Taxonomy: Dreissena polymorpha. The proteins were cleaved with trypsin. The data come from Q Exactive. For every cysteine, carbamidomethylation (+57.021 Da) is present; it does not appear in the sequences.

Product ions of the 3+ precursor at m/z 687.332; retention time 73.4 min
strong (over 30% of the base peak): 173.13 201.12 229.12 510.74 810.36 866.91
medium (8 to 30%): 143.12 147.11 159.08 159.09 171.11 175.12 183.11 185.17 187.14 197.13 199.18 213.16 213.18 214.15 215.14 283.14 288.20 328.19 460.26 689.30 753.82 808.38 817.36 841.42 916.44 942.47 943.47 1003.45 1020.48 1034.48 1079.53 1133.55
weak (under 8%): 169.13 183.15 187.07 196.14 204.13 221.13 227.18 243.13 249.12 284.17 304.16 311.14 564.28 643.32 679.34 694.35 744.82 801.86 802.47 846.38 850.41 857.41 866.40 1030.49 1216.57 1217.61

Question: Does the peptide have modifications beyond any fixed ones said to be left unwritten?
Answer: No.

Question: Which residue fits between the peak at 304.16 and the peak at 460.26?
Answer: The two peaks differ by 156.10; this matches arginine (R), residue mass 156.10.

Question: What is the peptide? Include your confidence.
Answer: DLVILENQDWMQDRER, probability 99%

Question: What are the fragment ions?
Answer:
201.12 → a2
229.12 → b2
810.36 → y12^2+
866.91 → y13^2+
510.74 → y7^2+
328.19 → b3
175.12 → y1
753.82 → y11^2+
689.30 → y10^2+
159.09 → imm(W)
916.44 → y14^2+
460.26 → y3
215.14 → internal LE-CO
185.17 → internal LV-CO
199.18 → internal IL-CO
213.16 → internal LV
1003.45 → y7-NH3
817.36 → y6-NH3
744.82 → y11-H2O^2+
227.18 → internal IL
1030.49 → parent^2+
243.13 → internal LE
304.16 → y2
801.86 → y12-NH3^2+

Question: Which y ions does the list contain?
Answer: y1, y2, y3, y7, y10, y11, y12, y13 and y14.